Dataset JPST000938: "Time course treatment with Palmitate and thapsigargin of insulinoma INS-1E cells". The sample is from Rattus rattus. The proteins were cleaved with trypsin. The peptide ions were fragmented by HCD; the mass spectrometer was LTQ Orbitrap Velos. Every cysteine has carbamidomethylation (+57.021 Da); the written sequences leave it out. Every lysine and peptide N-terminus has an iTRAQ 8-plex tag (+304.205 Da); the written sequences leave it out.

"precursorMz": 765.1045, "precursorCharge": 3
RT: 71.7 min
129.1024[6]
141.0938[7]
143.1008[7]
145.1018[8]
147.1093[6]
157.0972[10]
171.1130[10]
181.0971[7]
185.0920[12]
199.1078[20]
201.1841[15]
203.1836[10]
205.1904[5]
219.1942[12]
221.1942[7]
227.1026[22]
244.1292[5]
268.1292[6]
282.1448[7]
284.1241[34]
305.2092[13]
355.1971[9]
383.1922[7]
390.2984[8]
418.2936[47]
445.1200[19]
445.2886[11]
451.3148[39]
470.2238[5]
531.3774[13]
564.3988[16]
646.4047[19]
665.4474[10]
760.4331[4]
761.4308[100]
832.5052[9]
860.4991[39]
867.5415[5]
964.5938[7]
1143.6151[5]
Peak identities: internal GV-CO 129.10, internal GV 157.10, internal PT-CO 171.11, internal PT-H2O 181.10, internal SP 185.09, internal PT 199.11, internal PE 227.10, internal GVS 244.13, internal PEG 284.12, cleaved tag 305.21, internal VPEG 383.19, a1 390.30, b1 418.29, y1 451.31, internal PEGVS 470.22, b2 531.38, y2 564.40, b3 646.40, y3 665.45, b4 761.43, a5 832.51, b5 860.50, y5 867.54, y6 964.59, b8 1143.62
Proposed sequence: ILDDVPEGVSPTTTLK (confidence 99%)
Modifications: only the fixed ones
Molecular formula: C88[13C]14H173N23[15N]2O33
Calculated monoisotopic mass: 2292.3038 Da
Matched intensity: 78%
Protein: Protein RRP5 homolog (Pdcd11, D3ZNI3)
Protein positions: 1074-1089
Precursor neutral mass: 2292.292 Da